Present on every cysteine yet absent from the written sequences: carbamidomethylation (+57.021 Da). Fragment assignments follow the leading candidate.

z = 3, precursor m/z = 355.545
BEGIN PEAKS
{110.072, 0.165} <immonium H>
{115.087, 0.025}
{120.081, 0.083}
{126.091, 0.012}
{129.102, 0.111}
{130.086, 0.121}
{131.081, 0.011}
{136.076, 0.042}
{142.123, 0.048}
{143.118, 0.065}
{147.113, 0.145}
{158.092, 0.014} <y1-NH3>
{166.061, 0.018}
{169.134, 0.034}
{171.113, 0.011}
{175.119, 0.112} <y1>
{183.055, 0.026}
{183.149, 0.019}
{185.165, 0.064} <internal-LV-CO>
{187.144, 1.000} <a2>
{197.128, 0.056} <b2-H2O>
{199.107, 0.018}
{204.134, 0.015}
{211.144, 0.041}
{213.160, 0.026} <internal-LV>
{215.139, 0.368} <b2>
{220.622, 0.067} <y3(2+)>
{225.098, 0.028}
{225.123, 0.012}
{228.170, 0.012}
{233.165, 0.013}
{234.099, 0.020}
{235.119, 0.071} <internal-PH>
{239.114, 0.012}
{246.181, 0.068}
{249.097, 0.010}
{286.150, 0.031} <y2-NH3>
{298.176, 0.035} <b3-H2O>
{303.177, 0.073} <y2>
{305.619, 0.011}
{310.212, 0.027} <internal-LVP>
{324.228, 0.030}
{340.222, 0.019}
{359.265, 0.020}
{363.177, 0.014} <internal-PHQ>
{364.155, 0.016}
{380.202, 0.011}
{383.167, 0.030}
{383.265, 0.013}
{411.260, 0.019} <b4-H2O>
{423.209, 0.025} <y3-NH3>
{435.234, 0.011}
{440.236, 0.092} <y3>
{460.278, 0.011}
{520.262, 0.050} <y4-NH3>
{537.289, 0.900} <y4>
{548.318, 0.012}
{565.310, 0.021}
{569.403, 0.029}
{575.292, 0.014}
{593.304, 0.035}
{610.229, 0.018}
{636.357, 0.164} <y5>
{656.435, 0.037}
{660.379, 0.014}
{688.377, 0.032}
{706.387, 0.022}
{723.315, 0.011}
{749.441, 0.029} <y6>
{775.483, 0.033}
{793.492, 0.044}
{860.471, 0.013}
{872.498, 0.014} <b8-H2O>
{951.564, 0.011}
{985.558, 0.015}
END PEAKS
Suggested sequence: TLTLVPHQR
Match confidence: 99%
Modified residues: none
Elemental formula: C47H81N15O13
Calculated mass: 1063.6138 Da
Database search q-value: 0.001
Residues whose order the peaks leave open: T1-L2

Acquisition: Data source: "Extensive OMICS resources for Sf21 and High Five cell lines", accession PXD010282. Species listed for the study: Spodoptera frugiperda and Trichoplusia ni. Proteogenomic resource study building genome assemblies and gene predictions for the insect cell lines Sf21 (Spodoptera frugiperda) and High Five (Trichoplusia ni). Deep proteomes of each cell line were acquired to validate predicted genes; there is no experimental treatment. Sample details: strain: Sf21; material: cells; extract: tryptic peptides, high pH reversed-phase prefractionated; method: MaxQuant Andromeda peak list, HCD FTMS. Digestion of the proteins employed trypsin. Note that fragments of known charge are reported as if singly charged.